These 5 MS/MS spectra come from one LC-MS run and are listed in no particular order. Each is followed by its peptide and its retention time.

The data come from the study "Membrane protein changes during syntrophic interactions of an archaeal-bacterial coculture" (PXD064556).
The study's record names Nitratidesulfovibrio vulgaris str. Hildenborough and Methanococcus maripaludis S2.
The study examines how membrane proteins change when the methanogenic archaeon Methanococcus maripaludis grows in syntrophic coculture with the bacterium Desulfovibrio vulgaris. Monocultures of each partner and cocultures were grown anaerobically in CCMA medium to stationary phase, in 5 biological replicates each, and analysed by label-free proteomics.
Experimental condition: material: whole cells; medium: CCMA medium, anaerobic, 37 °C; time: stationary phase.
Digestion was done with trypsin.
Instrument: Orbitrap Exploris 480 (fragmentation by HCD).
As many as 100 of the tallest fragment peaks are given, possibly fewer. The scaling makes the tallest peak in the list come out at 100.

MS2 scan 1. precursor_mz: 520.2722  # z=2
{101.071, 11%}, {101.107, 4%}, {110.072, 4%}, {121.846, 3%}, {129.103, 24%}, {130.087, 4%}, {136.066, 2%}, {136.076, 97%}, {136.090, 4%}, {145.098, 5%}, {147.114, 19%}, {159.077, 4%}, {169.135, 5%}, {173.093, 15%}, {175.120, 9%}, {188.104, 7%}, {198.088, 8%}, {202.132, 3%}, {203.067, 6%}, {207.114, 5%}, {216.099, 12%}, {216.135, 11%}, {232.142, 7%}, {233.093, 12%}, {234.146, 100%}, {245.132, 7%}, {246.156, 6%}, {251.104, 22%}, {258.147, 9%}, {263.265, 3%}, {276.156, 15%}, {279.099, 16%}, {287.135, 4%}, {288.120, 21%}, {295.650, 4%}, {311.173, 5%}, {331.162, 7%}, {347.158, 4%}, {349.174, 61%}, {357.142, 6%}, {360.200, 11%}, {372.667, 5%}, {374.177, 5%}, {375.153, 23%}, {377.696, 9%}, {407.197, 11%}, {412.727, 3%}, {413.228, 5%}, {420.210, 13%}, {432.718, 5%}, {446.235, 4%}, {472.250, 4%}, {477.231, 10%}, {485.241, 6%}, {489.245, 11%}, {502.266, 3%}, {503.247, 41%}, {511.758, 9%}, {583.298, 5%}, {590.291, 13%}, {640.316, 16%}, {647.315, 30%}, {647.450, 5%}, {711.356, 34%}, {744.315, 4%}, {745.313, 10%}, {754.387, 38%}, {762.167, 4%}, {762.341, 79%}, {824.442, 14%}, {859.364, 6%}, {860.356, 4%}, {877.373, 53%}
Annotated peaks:
| m/z | ion |
|---|---|
| 711.356 | y_7+ |
| 640.316 | y_6+ |
| 824.442 | y_8+ |
| 216.099 | b_2+ |
| 175.120 | y_1+ |
| 511.758 | precursor-NH3++ |
| 198.088 | b_2-H2O+ |
| 188.104 | a_2+ |
| 246.156 | y_2+ |
| 311.173 | b_3-H2O+ |
| 583.298 | y_5+ |
| 110.072 | H immonium |
| 446.235 | y_4+ |
| 412.727 | y_8++ |
Likeliest peptide: NTIAGHAEAR
Probability: 99%
Runners-up: none close
Another precursor seems to contribute: YDNGTEQGR, 2+, precursor 520.23. Ions: y_2+ 232.142, b_2+ 279.099, y_3+ 360.200, y_4+ 489.245, y_5+ 590.291, y_6+ 647.315
tR = 7.3 min

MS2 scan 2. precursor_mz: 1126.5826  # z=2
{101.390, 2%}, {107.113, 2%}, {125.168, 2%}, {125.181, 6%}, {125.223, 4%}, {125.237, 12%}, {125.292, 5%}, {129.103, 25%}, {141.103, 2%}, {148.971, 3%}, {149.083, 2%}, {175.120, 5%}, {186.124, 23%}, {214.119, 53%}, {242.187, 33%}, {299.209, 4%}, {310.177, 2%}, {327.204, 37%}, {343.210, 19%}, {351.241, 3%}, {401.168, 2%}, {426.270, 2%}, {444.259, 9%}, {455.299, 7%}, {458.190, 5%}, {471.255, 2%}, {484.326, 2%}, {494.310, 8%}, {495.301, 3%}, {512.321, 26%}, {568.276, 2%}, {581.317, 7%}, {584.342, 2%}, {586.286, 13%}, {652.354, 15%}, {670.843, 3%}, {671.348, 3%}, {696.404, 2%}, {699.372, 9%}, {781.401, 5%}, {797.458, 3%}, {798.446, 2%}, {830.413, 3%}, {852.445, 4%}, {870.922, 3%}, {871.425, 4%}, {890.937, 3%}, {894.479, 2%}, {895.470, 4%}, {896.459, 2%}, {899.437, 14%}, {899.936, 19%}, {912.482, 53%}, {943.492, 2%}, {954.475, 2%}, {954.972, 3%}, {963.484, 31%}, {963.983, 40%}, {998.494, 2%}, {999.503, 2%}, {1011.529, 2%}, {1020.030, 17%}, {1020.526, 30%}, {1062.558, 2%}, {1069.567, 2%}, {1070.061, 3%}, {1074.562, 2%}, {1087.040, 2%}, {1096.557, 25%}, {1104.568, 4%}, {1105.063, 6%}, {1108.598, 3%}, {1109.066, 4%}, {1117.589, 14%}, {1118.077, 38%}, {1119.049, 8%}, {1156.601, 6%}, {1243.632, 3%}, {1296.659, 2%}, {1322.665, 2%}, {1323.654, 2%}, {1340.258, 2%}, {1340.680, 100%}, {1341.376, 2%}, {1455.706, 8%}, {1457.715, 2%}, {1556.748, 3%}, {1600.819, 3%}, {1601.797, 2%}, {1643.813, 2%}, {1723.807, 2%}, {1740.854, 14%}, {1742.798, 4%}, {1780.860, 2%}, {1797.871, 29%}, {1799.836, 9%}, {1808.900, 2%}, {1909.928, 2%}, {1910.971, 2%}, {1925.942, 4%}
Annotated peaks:
| m/z | ion |
|---|---|
| 1340.680 | y_12+ |
| 912.482 | b_9+ |
| 214.119 | b_2+ |
| 963.983 | y_18++ 13C |
| 1118.077 | precursor-NH3++ |
| 327.204 | b_3+ |
| 242.187 | LK internal |
| 963.484 | y_18++ |
| 1020.526 | y_19++ 13C |
| 1797.871 | y_17+ |
| 512.321 | b_5+ |
| 1096.557 | y_10+ |
| 186.124 | a_2+ |
| 343.210 | y_3+ |
| 899.936 | y_17++ 13C |
| 1020.030 | y_19++ |
| 652.354 | y_6+ |
| 1740.854 | y_16+ |
| 899.437 | y_17++ |
| 1117.589 | precursor-H2O++ |
| 444.259 | y_4+ |
| 1455.706 | y_13+ |
| 494.310 | b_5-H2O+ |
| 455.299 | b_4+ |
| 581.317 | y_5+ |
| 1156.601 | b_11+ |
| 175.120 | y_1+ |
| 781.401 | y_7+ |
| 852.445 | y_8+ |
| 1925.942 | y_18+ |
| 299.209 | a_3+ |
| 871.425 | y_16++ 13C |
| 1070.061 | y_20++ 13C |
| 495.301 | b_5-NH3+ |
| 954.972 | y_18-NH3++ |
| 870.922 | y_16++ |
| 671.348 | y_12++ 13C |
| 1556.748 | y_14+ |
| 670.843 | y_12++ |
| 1243.632 | y_11+ |
| 1600.819 | b_15+ |
| 797.458 | b_8+ |
| 999.503 | y_9+ |
| 894.479 | b_9-H2O+ |
| 1323.654 | y_12-NH3+ |
| 1069.567 | y_20++ |
| 954.475 | y_18-H2O++ |
| 401.168 | PSTD internal |
| 310.177 | b_3-NH3+ |
| 484.326 | a_5+ |
| 1909.928 | b_18+ |
| 1322.665 | y_12-H2O+ |
| 696.404 | b_7+ |
| 1808.900 | b_17+ |
| 1723.807 | y_16-NH3+ |
Likeliest peptide: NVLKGPSTDPFPFAEAHTPAR
Probability: 99%
Runners-up: none close
tR = 26.8 min

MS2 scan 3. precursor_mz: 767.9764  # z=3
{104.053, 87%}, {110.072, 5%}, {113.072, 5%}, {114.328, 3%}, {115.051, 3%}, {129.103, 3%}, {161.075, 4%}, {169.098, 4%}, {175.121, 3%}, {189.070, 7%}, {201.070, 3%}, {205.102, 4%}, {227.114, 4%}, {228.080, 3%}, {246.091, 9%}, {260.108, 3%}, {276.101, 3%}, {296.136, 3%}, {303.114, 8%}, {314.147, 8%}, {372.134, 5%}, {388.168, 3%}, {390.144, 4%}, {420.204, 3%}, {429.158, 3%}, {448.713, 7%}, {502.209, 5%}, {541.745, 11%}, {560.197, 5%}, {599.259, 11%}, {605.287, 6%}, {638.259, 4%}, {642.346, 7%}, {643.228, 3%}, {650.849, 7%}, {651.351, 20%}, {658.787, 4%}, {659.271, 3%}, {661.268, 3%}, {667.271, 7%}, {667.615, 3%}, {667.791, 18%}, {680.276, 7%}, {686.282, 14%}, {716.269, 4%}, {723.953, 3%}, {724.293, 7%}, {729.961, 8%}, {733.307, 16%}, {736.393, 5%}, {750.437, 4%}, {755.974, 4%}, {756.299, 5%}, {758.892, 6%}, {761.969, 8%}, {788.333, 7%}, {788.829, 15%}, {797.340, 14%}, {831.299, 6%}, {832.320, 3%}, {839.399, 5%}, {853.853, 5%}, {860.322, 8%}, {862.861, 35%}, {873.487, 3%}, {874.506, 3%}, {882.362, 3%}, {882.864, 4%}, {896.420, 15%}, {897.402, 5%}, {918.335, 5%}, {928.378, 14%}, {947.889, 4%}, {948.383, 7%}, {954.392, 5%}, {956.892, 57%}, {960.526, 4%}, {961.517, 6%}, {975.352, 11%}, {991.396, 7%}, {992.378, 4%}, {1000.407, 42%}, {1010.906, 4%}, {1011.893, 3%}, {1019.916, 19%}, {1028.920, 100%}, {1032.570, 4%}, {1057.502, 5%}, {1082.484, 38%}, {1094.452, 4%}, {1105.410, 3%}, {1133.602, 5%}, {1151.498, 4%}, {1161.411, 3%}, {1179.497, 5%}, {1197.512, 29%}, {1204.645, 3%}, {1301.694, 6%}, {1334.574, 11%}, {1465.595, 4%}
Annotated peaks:
| m/z | ion |
|---|---|
| 1028.920 | y_19++ |
| 104.053 | M immonium |
| 956.892 | y_17++ |
| 1000.407 | y_18++ |
| 1082.484 | y_10+ |
| 862.861 | y_15++ |
| 1197.512 | y_11+ |
| 1019.916 | b_20++ |
| 667.791 | y_12++ |
| 733.307 | y_13++ |
| 896.420 | y_8+ |
| 788.829 | y_14-NH3++ |
| 928.378 | y_16++ |
| 797.340 | y_14++ |
| 686.282 | y_19+++ |
| 1334.574 | y_12+ |
| 599.259 | y_11++ |
| 541.745 | y_10++ |
| 246.091 | b_3+ |
| 729.961 | y_20+++ |
| 761.969 | precursor-H2O+++ |
| 303.114 | b_4+ |
| 788.333 | y_14-H2O++ |
| 991.396 | y_18-H2O++ |
| 948.383 | y_17-NH3++ |
| 448.713 | y_8++ |
| 189.070 | GM internal |
| 605.287 | y_5+ |
| 839.399 | y_7+ |
| 1179.497 | y_11-H2O+ |
| 560.197 | b_7-H2O+ |
| 853.853 | y_15-H2O++ |
| 110.072 | H immonium |
| 372.134 | b_5-H2O+ |
| 161.075 | GM-CO internal |
| 1010.906 | b_20-H2O++ |
| 947.889 | y_17-H2O++ |
| 390.144 | b_5+ |
| 658.787 | y_12-H2O++ |
| 260.108 | MQ internal |
| 115.051 | b_2+ |
| 659.271 | y_12-NH3++ |
| 429.158 | b_6-H2O+ |
| 228.080 | b_3-H2O+ |
| 420.204 | y_7++ |
| 276.101 | MGS internal |
| 1105.410 | b_11+ |
Likeliest peptide: GGMGSGMMQMHDGEGPHRGQNM
Probability: 99%
Runners-up: none close
tR = 17.7 min

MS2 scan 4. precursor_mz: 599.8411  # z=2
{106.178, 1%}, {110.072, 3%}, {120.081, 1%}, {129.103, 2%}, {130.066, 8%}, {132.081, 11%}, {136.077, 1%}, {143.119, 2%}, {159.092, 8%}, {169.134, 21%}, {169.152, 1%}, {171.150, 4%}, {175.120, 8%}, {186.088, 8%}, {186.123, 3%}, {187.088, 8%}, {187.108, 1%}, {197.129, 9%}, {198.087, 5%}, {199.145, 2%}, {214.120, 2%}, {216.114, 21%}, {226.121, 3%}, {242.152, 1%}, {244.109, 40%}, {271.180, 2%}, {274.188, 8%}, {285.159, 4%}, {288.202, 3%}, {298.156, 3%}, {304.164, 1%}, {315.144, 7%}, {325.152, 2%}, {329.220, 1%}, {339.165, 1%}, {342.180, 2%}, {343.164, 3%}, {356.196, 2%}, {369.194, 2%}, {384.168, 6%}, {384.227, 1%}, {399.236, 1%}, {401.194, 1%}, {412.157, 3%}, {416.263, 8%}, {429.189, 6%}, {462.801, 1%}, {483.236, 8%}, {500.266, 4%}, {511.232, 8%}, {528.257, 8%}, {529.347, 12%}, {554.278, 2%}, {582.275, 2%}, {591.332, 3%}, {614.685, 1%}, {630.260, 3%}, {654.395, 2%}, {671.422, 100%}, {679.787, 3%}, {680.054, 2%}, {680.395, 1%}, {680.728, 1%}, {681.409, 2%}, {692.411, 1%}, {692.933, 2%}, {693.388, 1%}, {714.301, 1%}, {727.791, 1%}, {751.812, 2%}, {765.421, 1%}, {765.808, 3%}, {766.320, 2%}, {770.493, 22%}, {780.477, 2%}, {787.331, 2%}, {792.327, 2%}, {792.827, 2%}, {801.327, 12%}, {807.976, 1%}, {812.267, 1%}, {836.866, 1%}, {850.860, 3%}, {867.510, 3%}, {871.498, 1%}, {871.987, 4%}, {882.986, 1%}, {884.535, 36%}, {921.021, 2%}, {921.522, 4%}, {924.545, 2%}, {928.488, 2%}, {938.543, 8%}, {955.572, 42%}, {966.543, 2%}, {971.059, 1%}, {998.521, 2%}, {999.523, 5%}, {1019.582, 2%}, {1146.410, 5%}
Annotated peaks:
| m/z | ion |
|---|---|
| 671.422 | y_6+ |
| 955.572 | y_9+ |
| 244.109 | b_2+ |
| 884.535 | y_8+ |
| 770.493 | y_7+ |
| 216.114 | a_2+ |
| 529.347 | y_4+ |
| 175.120 | y_1+ |
| 528.257 | b_5+ |
| 186.088 | AN internal |
| 511.232 | b_5-NH3+ |
| 416.263 | y_3+ |
| 938.543 | y_9-NH3+ |
| 159.092 | W immonium |
| 315.144 | b_3+ |
| 429.189 | b_4+ |
| 500.266 | a_5+ |
| 285.159 | ANV internal |
| 591.332 | precursor-NH3++ |
| 288.202 | y_2+ |
| 867.510 | y_8-NH3+ |
| 186.123 | NV-CO internal |
| 214.120 | NV internal |
| 356.196 | ANVA internal |
| 271.180 | y_2-NH3+ |
| 654.395 | y_6-NH3+ |
| 384.227 | AALQ internal |
| 399.236 | y_3-NH3+ |
| 242.152 | LQ internal |
| 401.194 | a_4+ |
Likeliest peptide: GWANVAALQLR
Probability: 99%
Runners-up: none close
tR = 32.9 min

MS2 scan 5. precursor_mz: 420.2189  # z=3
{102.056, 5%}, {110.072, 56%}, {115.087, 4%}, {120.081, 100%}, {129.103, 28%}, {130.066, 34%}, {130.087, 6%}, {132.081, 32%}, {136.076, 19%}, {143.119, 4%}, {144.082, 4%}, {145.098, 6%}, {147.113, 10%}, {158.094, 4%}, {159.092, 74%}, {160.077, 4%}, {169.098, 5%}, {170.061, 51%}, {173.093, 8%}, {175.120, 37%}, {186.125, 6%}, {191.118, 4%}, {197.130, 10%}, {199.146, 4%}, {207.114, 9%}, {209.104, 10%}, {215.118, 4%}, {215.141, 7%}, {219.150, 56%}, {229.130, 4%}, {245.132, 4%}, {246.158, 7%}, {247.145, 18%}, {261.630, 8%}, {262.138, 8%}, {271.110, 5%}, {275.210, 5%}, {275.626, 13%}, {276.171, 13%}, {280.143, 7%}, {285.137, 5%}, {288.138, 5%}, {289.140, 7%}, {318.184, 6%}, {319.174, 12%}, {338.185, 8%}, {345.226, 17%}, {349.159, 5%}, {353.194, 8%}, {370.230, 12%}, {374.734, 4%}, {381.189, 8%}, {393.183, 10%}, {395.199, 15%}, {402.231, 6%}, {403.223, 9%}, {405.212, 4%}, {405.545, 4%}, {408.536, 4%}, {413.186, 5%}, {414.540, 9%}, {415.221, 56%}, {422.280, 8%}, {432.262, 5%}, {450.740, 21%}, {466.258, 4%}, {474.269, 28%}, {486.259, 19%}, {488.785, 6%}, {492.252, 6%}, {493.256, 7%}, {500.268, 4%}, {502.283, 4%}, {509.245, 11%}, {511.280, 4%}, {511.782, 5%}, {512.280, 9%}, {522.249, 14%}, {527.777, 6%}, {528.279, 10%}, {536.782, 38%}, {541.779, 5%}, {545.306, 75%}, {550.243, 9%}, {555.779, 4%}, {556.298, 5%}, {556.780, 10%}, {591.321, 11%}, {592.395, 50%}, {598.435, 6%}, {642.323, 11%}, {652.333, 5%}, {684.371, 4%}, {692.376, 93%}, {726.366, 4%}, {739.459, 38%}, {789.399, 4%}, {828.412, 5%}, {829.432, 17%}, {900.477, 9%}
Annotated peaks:
| m/z | ion |
|---|---|
| 120.081 | F immonium |
| 692.376 | y_6+ |
| 545.306 | y_5+ |
| 159.092 | W immonium |
| 110.072 | H immonium |
| 415.221 | y_7++ |
| 536.782 | y_10++ |
| 175.120 | y_1+ |
| 474.269 | y_4+ |
| 450.740 | y_8++ |
| 486.259 | y_9++ |
| 829.432 | y_7+ |
| 345.226 | y_3+ |
| 209.104 | AH internal |
| 528.279 | y_5-NH3+ |
| 900.477 | y_8+ |
| 414.540 | precursor-NH3+++ |
| 381.189 | TAAH internal |
| 173.093 | TA internal |
| 246.158 | y_2+ |
| 280.143 | AAH internal |
| 145.098 | TA-CO internal |
| 527.777 | y_10-H2O++ |
| 102.056 | E immonium |
| 288.138 | b_2+ |
| 285.137 | HF internal |
| 158.094 | y_1-NH3+ |
| 229.130 | y_2-NH3+ |
Likeliest peptide: WTAAHFAEVAR
Probability: 99%
Runners-up: none close
tR = 21.8 min